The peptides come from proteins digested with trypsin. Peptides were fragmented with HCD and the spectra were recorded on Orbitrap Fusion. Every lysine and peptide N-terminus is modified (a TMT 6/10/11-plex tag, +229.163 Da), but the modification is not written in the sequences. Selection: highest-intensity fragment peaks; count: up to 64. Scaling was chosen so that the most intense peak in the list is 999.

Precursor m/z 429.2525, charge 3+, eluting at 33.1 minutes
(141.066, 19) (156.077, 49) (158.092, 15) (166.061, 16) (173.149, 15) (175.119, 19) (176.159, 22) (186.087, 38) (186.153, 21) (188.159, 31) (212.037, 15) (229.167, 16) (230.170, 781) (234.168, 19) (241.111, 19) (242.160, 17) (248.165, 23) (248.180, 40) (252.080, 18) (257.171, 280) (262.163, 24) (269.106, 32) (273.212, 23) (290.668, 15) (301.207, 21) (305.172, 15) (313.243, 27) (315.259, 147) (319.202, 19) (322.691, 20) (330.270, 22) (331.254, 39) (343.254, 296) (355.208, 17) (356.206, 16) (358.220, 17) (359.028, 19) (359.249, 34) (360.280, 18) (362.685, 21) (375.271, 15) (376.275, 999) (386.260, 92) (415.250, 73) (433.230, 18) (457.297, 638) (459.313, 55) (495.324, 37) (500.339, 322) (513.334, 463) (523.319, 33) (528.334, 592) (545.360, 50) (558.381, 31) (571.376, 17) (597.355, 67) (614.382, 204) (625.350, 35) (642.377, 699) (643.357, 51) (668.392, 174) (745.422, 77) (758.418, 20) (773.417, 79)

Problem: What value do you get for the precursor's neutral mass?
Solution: 1284.736 Da; that is (m/z − 1.00728) times 3.

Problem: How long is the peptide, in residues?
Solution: It has 7 residues.

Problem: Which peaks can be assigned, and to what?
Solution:
376.275 → y1
513.334 → y2
257.171 → y2^2
322.691 → y3^2
758.418 → y4
343.254 → b1
457.297 → b2
528.334 → b3
642.377 → b4
773.417 → b5
359.249 → y1-NH3
495.324 → y2-H2O
625.350 → b4-NH3
315.259 → a1
500.339 → a3
614.382 → a4
745.422 → a5
158.092 → NA-CO internal
186.087 → NA internal
241.111 → MH-CO internal
269.106 → MH internal
230.170 → whole tag

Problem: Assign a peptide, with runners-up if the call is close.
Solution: INANMHK
ID confidence: confident, 99%
Alternative assignments: n/a

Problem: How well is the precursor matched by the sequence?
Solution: Calc. m/z 429.2532, error -1.7 ppm.

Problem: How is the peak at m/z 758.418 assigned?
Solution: The ion observed at m/z 758.418 is y4. It represents the last 4 residues (NMHK), charge 1+.

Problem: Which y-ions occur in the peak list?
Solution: y1, y2, y3 and y4.